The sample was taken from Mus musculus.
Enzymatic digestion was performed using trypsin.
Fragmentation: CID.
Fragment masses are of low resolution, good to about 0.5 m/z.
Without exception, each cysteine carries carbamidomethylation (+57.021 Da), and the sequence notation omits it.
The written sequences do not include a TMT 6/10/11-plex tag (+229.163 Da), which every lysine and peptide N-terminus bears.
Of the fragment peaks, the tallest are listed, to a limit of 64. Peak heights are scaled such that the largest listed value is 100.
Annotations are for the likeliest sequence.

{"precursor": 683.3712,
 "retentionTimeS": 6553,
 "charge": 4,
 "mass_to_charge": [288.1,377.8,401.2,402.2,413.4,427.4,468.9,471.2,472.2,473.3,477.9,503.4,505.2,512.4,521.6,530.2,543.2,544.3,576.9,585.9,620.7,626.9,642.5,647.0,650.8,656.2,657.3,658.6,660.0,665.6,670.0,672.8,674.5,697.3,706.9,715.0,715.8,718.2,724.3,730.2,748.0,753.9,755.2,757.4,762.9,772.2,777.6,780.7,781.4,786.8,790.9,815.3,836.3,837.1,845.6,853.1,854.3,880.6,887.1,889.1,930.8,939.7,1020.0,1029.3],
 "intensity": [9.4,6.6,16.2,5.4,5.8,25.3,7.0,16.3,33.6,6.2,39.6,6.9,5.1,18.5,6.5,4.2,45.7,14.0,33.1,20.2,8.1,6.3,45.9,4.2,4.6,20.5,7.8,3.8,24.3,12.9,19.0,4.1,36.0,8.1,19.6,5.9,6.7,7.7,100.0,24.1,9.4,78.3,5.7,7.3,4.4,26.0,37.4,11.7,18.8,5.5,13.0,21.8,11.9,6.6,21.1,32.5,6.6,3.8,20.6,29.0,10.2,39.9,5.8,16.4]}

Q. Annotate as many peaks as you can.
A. 288.1 = y(2) +IR, 401.2 = y(3) +I, 472.2 = y(4) +A, 543.2 = y(5) +A, 656.2 = y(6) +L, 757.4 = y(7) +T, 530.2 = y(10)^2 +TNS, 660.0 = y(12)^2 +CV, 724.3 = y(13)^2 +E, 781.4 = y(14)^2 +L, 845.6 = y(15)^2 +E, 889.1 = y(16)^2 +S, 939.7 = y(17)^2 +T, 471.2 = b(3) +GAL, 697.3 = b(5) +PE, 853.1 = b(7) +GV, 706.9 = b(12)^2, 786.8 = b(13)^2 +C, 887.1 = b(15)^2 +VT, 836.3 = b(14)^2 or y(15)-18^2, 402.2 = y(3) iso1, 473.3 = y(4) iso1, 544.3 = y(5) iso1, 657.3 = y(6) iso1, 854.3 = b(7) iso1

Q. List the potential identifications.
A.
#1 GALPEGVTSELECVTNSTLAAIIR | very high, 99%

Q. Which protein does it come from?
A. Actin-binding protein WASF3 (Wasf3, Q8VHI6), residues 16 to 39.

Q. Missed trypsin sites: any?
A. None were missed.

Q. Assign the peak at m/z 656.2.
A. m/z 656.2, ion y(6), the last 6 residues (LAAIIR), charge 1+.

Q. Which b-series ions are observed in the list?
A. b3, b5, b7, b12, b13 and b15.